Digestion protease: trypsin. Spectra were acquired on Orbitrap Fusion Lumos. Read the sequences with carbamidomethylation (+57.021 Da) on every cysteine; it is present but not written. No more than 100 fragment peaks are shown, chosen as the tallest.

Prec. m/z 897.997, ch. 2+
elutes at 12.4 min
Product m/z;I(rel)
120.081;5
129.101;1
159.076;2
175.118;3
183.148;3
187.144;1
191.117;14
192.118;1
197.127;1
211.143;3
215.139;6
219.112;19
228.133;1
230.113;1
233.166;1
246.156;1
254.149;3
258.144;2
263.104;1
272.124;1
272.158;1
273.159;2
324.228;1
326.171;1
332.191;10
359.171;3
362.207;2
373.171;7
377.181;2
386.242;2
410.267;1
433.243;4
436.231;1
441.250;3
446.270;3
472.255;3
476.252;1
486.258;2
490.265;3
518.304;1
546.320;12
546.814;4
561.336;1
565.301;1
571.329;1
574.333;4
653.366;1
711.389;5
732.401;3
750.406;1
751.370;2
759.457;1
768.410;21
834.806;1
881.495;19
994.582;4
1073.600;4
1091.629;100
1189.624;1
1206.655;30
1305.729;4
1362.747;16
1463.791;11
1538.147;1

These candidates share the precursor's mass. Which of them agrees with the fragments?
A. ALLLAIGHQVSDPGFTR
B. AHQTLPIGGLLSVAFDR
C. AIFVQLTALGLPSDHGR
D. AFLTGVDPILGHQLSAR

Option D.

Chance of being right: 99%
Explained peaks: 120.081: imm(F) | 159.076: internal TG | 175.118: y1 | 183.148: internal PI-CO | 187.144: internal LT-CO | 191.117: a2 | 192.118: a2 isotope | 197.127: internal LT-H2O | 211.143: internal PI | 215.139: internal LT | 219.112: b2 | 246.156: y2 | 254.149: internal LTG-H2O | 258.144: internal TGV | 272.124: internal GVD | 272.158: internal LTG | 324.228: internal PIL | 326.171: internal DPI | 362.207: internal FLT | 373.171: internal TGVD | 433.243: b4 | 436.231: internal LGHQ | 441.250: y8 2+ | 446.270: y4 | 472.255: b5-H2O | 490.265: b5 | 518.304: internal PILGH | 546.320: y10 2+ | 574.333: y5 | 653.366: y12 2+ | 711.389: y6 | 732.401: y14 2+ | 750.406: y7-H2O | 768.410: y7 | 881.495: y8 | 994.582: y9 | 1091.629: y10 | 1189.624: y11-NH3 | 1206.655: y11 | 1305.729: y12 | 1362.747: y13 | 1463.791: y14